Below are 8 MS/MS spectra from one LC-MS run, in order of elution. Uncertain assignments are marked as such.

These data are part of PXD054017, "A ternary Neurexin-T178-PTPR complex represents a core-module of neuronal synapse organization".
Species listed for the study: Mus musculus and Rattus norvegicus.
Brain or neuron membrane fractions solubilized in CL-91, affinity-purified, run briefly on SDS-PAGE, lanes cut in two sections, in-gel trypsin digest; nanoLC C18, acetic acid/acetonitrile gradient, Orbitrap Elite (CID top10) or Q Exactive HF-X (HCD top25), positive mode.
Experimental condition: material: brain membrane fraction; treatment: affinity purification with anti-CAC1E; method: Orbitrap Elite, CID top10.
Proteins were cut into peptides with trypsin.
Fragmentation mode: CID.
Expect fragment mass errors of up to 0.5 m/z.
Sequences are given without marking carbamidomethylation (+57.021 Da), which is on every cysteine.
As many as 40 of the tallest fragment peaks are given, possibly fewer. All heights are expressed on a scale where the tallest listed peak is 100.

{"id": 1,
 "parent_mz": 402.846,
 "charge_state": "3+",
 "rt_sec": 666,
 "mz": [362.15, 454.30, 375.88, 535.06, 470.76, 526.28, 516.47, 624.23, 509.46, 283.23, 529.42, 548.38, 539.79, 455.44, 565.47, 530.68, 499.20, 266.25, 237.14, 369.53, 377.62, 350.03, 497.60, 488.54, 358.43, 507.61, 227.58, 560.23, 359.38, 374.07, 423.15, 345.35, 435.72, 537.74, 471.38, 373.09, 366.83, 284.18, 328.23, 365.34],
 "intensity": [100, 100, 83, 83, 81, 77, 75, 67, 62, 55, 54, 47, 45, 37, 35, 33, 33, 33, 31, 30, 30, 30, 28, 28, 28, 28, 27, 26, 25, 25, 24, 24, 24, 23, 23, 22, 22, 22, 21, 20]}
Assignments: y4 at 454.30; b5 at 624.23; b6^2 at 377.62; b9^2 at 530.68; y3-18 at 365.34; y6^2 or a3 at 350.03; y4 isotope at 455.44
Putative peptide: [Formyl]-HPDMDEAVHK 35%
Precursor neutral mass: 1205.516 Da

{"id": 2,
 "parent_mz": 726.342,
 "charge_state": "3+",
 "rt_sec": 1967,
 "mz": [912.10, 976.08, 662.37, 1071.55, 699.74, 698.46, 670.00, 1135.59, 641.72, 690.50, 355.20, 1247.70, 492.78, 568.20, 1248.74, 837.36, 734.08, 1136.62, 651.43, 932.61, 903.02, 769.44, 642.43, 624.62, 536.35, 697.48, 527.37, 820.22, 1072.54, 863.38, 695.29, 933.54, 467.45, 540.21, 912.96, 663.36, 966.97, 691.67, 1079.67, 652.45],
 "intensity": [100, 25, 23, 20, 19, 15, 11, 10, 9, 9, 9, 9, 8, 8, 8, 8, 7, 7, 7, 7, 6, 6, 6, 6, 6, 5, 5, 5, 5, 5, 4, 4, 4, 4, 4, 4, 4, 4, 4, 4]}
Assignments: y6 at 651.43; y8 at 837.36; y10 at 1071.55; y10^2 at 536.35; y13^2 at 670.00; y14^2 at 698.46; y15^2 at 734.08; y16^2 at 769.44; y18^2 at 863.38; y19^2 at 912.10; y21^2 at 976.08; b4 at 355.20; b16^2 at 699.74; y19-18^2 at 903.02; y21-18^2 at 966.97; b16-18^2 at 690.50; y6 isotope at 652.45; y10 isotope at 1072.54
Putative peptide: PEGAPSTAAGPGLPHGEGSTACR 99%
Mods: only the fixed ones
Calculated monoisotopic mass: 2175.9967 Da
Bond coverage: 11 of 22
Source protein: Voltage-dependent N-type calcium channel subunit alpha-1B (Cacna1b, O55017)
Protein positions: 2067-2089
Taxon: Mus musculus
Precursor neutral mass: 2176.004 Da

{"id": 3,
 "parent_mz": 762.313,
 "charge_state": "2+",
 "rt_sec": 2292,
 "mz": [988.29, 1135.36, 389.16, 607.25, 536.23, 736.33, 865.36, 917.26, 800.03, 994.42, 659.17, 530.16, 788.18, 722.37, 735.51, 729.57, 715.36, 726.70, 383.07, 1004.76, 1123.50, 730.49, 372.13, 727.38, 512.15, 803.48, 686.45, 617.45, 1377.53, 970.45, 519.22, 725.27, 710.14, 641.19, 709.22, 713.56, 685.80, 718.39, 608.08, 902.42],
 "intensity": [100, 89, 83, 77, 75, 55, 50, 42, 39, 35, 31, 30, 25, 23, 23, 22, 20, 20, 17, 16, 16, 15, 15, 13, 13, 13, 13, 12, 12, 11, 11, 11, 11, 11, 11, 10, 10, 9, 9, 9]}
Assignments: y3 at 389.16; y4 at 536.23; y5 at 607.25; y6 at 736.33; y7 at 865.36; y8 at 994.42; y9 at 1123.50; b4 at 530.16; b5 at 659.17; b6 at 788.18; b7 at 917.26; b8 at 988.29; b9 at 1135.36; b11 at 1377.53; y3-17 at 372.13; y4-17 at 519.22; y6-18 at 718.39; y10-18^2 at 617.45; b3-18 at 383.07; b4-18 at 512.15; b5-18 at 641.19; y5 isotope at 608.08
Putative peptide: [Formyl]-DEQEEEEAFNQK 85%
Mods: formylation on the N-terminus
Calculated monoisotopic mass: 1522.6060 Da
Bond coverage: 8 of 11
Precursor neutral mass: 1522.611 Da

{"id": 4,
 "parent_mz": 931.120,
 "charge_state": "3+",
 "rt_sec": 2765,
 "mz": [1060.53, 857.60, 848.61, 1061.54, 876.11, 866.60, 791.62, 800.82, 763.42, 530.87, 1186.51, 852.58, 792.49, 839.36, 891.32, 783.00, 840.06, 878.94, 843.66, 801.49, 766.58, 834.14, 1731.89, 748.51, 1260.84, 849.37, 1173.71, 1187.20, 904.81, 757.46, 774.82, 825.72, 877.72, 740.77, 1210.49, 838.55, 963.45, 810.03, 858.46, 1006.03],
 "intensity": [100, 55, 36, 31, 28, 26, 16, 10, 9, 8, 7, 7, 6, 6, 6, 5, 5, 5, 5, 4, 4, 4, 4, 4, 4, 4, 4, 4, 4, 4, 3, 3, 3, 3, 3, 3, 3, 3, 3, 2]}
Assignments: y7 at 763.42; y8 at 876.11; y9 at 963.45; y10 at 1060.53; y10^2 at 530.87; y11 at 1173.71; b15^2 at 766.58; b16^2 at 810.03; b17 at 1731.89; b17^2 at 866.60; b8-18 at 852.58; b15-18^2 at 757.46; b16-18^2 at 800.82; b17-18^2 at 857.60; b20-18^2 at 1006.03; y10 isotope at 1061.54
Putative peptide: SQTPN[Deamidated]RQGTGSLSESSIPSISDTSTPR 35%; or SQ[Deamidated]TPNRQGTGSLSESSIPSISDTSTPR 25%; or SQTPNRQ[Deamidated]GTGSLSESSIPSISDTSTPR 20%
Too few site-determining ions to place the modification firmly.
Precursor neutral mass: 2790.338 Da

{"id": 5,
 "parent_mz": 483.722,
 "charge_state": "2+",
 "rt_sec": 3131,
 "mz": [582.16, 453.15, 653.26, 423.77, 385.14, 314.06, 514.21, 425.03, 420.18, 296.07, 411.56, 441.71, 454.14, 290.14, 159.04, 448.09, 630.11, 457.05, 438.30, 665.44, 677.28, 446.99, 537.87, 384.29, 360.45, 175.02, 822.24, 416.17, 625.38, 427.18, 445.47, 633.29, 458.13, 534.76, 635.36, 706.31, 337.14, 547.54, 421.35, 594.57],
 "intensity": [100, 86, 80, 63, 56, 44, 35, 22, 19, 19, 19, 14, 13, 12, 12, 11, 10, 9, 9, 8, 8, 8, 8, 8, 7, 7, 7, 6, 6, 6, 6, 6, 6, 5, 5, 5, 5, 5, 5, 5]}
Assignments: y1 at 175.02; y2 at 290.14; y3 at 453.15; y4 at 582.16; y5 at 653.26; y6^2 at 420.18; b2 at 314.06; b3 at 385.14; b4 at 514.21; b5 at 677.28; y5-18 at 635.36; y6-17 at 822.24; b2-18 at 296.07; immonium W at 159.04; y3 isotope at 454.14
Putative peptide: [Formyl]-VWAEYDR 90%
Mods: formylation on the N-terminus
Calculated monoisotopic mass: 965.4243 Da
Bond coverage: 6 of 6
Precursor neutral mass: 965.429 Da

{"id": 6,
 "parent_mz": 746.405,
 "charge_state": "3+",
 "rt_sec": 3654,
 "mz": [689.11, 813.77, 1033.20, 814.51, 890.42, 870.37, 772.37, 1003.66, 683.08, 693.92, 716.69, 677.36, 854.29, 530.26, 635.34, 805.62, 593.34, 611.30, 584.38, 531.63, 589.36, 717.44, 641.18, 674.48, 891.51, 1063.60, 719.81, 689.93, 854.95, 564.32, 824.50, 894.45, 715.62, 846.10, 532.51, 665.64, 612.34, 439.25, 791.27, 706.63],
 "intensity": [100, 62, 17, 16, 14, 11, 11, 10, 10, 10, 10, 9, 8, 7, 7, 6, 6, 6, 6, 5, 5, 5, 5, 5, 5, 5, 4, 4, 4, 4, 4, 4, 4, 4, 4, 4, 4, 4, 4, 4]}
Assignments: y5 at 589.36; y8 at 894.45; y15^2 at 813.77; y16^2 at 870.37; y19^3 at 689.11; b6 at 611.30; b14^2 at 715.62; b16^2 at 824.50; b6-18 at 593.34
Putative peptide: TAPDLLPQKPLPASAFIEDGR picked at isotope +1 35%; or TAPDLLPQ[Deamidated]KPLPASAFIEDGR 25%
Either deamidation, or the instrument picked a heavier isotope.
Precursor neutral mass: 2236.193 Da (M+1 peak)

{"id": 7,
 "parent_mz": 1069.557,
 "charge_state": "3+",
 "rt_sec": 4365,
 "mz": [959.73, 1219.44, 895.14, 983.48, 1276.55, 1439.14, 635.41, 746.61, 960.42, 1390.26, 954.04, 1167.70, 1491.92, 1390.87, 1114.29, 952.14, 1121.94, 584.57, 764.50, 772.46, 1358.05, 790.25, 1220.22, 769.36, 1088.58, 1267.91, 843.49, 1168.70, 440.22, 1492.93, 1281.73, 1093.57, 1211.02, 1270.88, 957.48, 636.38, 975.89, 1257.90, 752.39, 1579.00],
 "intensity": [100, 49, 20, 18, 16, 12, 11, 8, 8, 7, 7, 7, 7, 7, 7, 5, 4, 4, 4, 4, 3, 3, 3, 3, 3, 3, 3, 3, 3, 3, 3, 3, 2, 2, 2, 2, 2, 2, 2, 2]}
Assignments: y5 at 635.41; y6 at 772.46; y7 at 843.49; y8 at 957.48; y10 at 1167.70; y10^2 at 584.57; y11 at 1281.73; y13 at 1491.92; y13^2 at 746.61; y14 at 1579.00; y14^2 at 790.25; y17^2 at 952.14; y20^2 at 1114.29; y22^2 at 1219.44; y23^2 at 1276.55; y25^2 at 1390.26; y26^2 at 1439.14; y26^3 at 959.73; y27^3 at 983.48; b7 at 769.36; b10 at 1093.57; b7-17 at 752.39; y16^2 or y24^3 at 895.14; y5 isotope at 636.38; y10 isotope at 1168.70; y13 isotope at 1492.93
Putative peptide: EEAPPMNPLNPLNPLSPLNPLNAHPSLYR picked at isotope +1 85%
Mods: none
Calculated monoisotopic mass: 3204.6390 Da
Bond coverage: 16 of 28
Precursor neutral mass: 3205.649 Da (M+1 peak)

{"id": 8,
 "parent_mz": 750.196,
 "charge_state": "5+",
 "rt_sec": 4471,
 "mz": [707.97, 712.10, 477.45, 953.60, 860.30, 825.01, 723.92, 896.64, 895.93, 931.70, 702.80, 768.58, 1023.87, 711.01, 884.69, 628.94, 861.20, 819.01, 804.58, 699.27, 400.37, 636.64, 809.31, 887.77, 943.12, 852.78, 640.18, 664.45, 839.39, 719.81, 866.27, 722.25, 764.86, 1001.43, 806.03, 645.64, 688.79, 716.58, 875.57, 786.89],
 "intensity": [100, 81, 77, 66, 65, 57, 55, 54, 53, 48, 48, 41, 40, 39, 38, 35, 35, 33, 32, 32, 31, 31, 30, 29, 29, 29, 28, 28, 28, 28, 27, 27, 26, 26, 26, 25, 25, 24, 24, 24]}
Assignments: y7 at 645.64; y9^2 at 400.37; y11 at 953.60; y11^2 at 477.45; y14^2 at 628.94; y15^2 at 664.45; y16^2 at 707.97; y20^2 at 943.12; b12^2 at 712.10; b13^2 at 768.58; b14^2 at 825.01; b16^2 at 895.93; b17^2 at 931.70; y10-17 at 839.39; y18-18^2 at 806.03
Putative peptide: TVYQM[Oxidation]ALNKLDEILAAAQQTISASESPGPGGLASLGK picked at isotope +1 90%
Mods: oxidation on M5
Calculated monoisotopic mass: 3744.9244 Da
Bond coverage: 11 of 36
Precursor neutral mass: 3745.944 Da (M+1 peak)